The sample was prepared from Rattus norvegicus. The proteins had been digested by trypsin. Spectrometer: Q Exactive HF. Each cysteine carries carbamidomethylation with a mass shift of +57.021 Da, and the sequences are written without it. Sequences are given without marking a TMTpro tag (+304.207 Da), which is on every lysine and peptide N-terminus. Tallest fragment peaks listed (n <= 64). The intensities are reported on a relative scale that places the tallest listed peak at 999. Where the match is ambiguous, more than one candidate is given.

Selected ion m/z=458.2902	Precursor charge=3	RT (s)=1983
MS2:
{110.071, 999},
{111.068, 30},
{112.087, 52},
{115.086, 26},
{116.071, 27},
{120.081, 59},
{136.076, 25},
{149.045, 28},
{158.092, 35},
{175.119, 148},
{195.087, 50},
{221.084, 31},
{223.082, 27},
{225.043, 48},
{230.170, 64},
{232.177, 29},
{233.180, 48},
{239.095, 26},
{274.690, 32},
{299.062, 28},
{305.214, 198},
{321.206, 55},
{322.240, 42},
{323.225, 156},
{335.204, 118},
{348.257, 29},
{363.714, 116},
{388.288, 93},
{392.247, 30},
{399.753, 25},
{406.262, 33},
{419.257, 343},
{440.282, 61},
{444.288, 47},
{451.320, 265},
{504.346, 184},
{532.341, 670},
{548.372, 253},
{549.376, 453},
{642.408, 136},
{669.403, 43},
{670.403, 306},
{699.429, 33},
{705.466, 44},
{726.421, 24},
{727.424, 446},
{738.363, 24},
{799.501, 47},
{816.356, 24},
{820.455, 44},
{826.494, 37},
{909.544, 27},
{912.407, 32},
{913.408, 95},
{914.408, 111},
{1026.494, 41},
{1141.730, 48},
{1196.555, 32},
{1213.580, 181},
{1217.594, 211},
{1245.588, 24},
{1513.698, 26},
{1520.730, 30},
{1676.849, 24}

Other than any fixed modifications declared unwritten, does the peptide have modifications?
The answer is no.

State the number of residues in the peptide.
The peptide has 7 residues.

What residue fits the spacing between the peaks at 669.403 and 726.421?
Gap 57.018: glycine (G), residue mass 57.021.

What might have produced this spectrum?
NIHGVPK (99%)

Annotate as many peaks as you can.
110.071 H immonium
195.087 int HG
274.690 y2++
305.214 intact tag
335.204 b3++
363.714 b4++
419.257 b1
451.320 y1
504.346 a2
532.341 b2
548.372 y2
669.403 b3
726.421 b4

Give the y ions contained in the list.
y1 and y2.

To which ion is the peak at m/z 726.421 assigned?
m/z 726.421, ion b4, the first 4 residues (NIHG), charge 1+.